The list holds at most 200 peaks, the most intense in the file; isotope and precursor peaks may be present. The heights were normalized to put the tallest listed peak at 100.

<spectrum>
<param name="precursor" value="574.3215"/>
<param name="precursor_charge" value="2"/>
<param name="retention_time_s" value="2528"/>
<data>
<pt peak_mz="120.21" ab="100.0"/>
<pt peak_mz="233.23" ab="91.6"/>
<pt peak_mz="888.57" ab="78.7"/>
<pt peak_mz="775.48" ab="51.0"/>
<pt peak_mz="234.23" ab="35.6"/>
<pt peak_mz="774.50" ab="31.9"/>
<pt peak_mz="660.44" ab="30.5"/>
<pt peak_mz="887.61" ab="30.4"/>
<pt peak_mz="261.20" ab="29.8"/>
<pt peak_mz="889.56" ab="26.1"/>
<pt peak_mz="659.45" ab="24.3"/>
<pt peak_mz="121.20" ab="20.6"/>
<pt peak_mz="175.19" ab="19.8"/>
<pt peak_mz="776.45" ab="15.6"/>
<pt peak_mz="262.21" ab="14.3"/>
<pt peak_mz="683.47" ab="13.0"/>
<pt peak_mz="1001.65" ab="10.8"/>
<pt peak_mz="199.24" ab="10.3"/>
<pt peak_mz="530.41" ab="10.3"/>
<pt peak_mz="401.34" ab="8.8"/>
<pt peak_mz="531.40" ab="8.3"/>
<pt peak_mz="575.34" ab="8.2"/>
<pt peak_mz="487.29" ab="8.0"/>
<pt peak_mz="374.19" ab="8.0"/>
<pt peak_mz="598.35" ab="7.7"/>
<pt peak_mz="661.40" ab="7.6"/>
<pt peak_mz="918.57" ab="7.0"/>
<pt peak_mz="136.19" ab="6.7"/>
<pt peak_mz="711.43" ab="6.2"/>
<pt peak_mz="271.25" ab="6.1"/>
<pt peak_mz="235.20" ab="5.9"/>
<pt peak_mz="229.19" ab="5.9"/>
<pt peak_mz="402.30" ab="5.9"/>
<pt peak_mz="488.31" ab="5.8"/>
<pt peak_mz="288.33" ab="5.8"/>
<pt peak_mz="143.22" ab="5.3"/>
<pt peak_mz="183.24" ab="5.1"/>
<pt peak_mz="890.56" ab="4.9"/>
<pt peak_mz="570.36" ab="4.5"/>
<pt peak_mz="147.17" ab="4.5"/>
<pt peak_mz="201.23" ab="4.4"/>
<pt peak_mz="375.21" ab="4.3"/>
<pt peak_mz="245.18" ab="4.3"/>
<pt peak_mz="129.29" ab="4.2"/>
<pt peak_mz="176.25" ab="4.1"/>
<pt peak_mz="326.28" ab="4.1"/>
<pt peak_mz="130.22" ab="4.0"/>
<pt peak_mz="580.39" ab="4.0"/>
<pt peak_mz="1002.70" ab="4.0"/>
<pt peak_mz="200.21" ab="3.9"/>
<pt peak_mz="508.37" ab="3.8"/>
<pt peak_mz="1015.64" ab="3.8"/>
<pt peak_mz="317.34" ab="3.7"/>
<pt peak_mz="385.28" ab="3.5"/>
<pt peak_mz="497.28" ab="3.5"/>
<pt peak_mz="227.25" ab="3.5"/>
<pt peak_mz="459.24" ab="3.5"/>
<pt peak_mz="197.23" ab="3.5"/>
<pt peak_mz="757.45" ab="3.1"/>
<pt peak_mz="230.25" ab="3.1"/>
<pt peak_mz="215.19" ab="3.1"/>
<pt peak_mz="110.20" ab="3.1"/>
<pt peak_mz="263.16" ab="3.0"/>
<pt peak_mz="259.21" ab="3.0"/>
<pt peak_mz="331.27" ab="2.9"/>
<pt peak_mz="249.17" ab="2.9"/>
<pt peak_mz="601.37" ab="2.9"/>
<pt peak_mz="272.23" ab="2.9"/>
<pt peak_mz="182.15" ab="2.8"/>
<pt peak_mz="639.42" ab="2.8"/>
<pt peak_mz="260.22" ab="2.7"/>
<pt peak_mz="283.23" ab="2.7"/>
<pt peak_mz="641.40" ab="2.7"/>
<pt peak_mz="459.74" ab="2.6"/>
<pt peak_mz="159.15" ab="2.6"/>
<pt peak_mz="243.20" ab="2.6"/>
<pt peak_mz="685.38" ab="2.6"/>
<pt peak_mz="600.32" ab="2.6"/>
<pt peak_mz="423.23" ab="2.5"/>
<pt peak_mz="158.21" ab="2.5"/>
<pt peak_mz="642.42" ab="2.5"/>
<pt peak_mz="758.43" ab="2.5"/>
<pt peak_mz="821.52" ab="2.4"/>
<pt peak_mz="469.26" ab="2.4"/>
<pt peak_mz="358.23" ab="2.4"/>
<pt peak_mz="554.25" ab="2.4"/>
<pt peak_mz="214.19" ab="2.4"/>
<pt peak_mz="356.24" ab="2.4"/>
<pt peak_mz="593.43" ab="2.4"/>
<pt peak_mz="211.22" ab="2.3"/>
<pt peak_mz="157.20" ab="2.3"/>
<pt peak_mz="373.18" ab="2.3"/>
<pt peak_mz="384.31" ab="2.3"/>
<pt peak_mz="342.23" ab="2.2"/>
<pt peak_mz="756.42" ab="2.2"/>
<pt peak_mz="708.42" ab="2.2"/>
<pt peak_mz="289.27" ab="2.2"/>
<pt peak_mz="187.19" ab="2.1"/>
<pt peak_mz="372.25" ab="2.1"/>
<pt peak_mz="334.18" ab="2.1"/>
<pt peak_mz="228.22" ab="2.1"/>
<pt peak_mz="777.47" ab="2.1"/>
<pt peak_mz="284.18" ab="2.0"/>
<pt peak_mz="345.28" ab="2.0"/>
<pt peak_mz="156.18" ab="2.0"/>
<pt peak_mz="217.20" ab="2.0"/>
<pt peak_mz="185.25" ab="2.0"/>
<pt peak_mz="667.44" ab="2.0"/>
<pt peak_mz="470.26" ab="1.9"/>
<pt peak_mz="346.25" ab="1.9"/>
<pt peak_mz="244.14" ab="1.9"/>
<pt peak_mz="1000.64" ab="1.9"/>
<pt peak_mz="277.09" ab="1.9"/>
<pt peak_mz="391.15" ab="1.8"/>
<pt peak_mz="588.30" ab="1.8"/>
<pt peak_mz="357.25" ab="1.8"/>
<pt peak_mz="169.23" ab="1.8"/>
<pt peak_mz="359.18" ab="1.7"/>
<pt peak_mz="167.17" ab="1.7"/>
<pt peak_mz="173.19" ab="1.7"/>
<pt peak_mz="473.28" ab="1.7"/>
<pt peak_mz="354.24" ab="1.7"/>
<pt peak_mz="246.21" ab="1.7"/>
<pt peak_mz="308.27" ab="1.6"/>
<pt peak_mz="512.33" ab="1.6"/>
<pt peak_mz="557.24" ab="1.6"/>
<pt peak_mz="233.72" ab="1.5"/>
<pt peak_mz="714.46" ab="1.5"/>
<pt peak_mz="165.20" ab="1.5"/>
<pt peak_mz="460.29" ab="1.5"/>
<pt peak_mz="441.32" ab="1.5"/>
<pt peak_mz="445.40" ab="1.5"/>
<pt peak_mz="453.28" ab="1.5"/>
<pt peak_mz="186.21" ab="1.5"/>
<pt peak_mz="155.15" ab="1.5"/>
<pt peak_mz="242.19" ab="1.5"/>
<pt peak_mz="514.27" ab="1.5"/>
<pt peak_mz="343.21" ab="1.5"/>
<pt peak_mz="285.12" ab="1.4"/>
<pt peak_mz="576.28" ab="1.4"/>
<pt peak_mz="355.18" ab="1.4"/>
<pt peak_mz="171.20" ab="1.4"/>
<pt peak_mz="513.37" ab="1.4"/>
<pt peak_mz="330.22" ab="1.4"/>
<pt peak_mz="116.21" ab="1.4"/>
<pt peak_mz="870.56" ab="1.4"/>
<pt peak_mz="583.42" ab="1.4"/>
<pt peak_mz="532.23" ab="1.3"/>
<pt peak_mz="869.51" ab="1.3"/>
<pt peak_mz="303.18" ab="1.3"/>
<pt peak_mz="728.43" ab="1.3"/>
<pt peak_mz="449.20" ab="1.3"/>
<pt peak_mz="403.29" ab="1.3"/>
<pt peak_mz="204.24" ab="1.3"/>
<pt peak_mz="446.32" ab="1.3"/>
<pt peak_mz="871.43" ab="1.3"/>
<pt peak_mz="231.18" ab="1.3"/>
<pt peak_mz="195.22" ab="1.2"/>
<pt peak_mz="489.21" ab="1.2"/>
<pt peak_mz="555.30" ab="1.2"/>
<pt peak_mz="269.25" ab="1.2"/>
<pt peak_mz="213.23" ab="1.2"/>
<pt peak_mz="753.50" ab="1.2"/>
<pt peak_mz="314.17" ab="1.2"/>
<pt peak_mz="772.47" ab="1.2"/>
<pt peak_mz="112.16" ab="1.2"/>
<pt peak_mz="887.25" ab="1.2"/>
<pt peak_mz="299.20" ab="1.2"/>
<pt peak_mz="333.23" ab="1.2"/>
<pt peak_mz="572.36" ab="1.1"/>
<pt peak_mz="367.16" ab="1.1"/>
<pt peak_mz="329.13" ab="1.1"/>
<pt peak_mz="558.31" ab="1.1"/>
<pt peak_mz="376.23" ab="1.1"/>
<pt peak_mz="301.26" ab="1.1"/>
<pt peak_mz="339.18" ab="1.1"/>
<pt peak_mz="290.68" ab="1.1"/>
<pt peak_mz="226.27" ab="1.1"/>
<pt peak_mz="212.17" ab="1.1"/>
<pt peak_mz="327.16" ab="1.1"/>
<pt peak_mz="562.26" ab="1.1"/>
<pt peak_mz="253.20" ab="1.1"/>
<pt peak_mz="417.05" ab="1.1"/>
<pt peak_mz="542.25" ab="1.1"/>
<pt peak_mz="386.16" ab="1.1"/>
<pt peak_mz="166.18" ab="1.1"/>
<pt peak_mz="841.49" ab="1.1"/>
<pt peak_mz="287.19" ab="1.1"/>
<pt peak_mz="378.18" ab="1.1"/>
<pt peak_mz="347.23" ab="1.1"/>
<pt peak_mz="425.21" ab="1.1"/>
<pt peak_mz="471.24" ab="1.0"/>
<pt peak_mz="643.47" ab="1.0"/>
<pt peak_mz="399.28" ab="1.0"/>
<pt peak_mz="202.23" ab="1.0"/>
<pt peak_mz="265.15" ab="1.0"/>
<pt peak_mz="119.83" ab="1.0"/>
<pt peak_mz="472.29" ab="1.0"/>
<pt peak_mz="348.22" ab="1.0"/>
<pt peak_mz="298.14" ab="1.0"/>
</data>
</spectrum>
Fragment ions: y1 +R 175.19, y2 +L 288.33, y3 +I 401.34, y4 +E 530.41, y5 +E 659.45, y6 +D 774.50, y7 +I 887.61, b2 +FL 261.20, b3 +I 374.19, y1-H2O 157.20, y1-NH3 158.21, y2-NH3 271.25, y3-NH3 384.31, y5-H2O 641.40, y6-H2O 756.42, y6-NH3 757.45, b2-H2O 243.20, b3-H2O 356.24, b5-H2O 600.32, a2 233.23
Leading candidate: FLIDEEILR (prob. 99%)
Modified residues: none
Elemental formula: C53H86N12O16
Monoisotopic mass: 1146.6285 Da
Bond coverage: 7 of 8
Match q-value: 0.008
Residues whose order the peaks leave open: F1-L2

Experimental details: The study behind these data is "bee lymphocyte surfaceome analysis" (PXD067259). Origin (species): Apis mellifera. Recorded for this sample: material: hemocytes; extract: cell-surface tryptic shaving peptides. The proteins were cleaved with trypsin. Fragmentation was carried out by HCD, with Orbitrap Exploris 240 as the instrument. Fragment tolerance: 0.5 m/z.